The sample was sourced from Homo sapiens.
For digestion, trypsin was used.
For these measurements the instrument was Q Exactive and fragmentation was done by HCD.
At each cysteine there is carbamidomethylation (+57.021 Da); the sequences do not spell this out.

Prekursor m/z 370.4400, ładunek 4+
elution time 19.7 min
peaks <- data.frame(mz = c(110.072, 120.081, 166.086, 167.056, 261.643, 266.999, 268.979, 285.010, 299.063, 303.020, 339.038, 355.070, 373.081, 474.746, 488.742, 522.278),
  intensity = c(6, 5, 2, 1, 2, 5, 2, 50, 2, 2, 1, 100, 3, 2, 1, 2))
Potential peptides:
- LRHDVM[+15.9949]AHVHTF (weak, 55%)
- another sequence or form (weak, 45%)
Neutral mass: 1477.731 Da
Explained peaks: imm. H = 110.072 | imm. F = 120.081 | y1 = 166.086 | b4(2+) = 261.643 | b8(2+) = 488.742 | b4 = 522.278